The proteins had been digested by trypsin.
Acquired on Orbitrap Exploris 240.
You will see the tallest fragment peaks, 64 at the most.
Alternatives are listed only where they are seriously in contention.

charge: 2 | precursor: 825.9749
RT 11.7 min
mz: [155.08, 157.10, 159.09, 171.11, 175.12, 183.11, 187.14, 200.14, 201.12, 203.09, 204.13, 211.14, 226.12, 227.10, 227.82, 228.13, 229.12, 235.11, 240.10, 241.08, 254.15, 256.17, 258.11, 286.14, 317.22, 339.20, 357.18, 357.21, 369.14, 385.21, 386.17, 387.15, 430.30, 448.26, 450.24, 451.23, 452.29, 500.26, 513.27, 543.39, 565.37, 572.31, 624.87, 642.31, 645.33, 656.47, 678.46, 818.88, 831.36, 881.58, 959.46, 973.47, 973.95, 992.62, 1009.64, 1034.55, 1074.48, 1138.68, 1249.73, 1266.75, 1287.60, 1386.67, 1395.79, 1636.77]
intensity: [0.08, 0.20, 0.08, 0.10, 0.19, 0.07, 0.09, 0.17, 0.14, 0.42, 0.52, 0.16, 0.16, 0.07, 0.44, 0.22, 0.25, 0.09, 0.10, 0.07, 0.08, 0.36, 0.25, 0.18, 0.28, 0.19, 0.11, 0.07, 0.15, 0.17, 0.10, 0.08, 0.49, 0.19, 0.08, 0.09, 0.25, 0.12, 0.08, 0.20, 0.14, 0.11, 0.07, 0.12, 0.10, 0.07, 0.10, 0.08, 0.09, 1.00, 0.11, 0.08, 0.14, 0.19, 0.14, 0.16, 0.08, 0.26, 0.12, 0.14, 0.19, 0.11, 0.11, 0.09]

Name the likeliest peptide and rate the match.
GVVEQEQPQLILLGK, 99%

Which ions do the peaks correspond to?
204.13 [y2]; 317.22 [y3]; 430.30 [y4]; 543.39 [y5]; 656.47 [y6]; 881.58 [y8]; 1009.64 [y9]; 1138.68 [y10]; 1266.75 [y11]; 1395.79 [y12]; 157.10 [b2]; 256.17 [b3]; 385.21 [b4]; 513.27 [b5]; 642.31 [b6]; 992.62 [y9-NH3]; 624.87 [y11-H2O^2]; 357.21 [a4]; 171.11 [int LG]; 201.12 [int VE-CO]; 226.12 [int QP]; 229.12 [int VE]; 240.10 [int EQ-H2O]; 258.11 [int EQ]; 339.20 [int PQL]; 357.18 [int VEQ]; 369.14 [int EQE-H2O]; 386.17 [int QEQ]; 387.15 [int EQE]; 452.29 [int PQLI]; 565.37 [int PQLIL]; 678.46 [int PQLILL]

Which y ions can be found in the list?
y2, y3, y4, y5, y6, y8, y9, y10, y11 and y12.

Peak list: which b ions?
b2, b3, b4, b5 and b6.